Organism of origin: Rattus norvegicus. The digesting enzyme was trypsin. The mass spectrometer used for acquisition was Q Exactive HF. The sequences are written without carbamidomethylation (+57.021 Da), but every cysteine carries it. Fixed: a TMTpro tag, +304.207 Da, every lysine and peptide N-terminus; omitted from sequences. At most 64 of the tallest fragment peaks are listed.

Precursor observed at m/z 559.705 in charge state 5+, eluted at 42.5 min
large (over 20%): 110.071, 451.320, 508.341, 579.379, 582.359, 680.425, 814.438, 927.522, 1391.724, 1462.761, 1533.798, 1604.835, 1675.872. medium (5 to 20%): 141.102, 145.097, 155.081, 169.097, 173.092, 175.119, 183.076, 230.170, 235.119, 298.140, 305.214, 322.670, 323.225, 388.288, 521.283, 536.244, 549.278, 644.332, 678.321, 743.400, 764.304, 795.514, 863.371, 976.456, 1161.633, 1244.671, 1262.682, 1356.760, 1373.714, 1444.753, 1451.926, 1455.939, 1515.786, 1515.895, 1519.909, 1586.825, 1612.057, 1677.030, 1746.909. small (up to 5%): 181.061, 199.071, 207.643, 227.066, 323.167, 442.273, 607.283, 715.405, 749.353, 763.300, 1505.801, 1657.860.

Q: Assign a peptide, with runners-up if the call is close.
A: HSDVALPHTEAAAAAPAEATAGK (99%)

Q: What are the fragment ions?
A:
ion	m/z
immonium H	110.07
int AP-28	141.10
int AT-28	145.10
int AT-18	155.08
int AP	169.10
int AT	173.09
int PH	235.12
int PAE	298.14
cleaved tag	305.21
b3(2+)	322.67
b1	442.27
y1	451.32
y2	508.34
int PHTEA	536.24
y3	579.38
int PHTEAA	607.28
b3	644.33
y4	680.43
a4	715.41
b4	743.40
b5	814.44
b6	927.52
b8	1161.63
b9-18	1244.67
b9	1262.68
b10-18	1373.71
b10	1391.72
b11-18	1444.75
b11	1462.76
a12	1505.80
b12-18	1515.79
b12	1533.80
b13-18	1586.83
b13	1604.84
b14-18	1657.86
b14	1675.87
b15	1746.91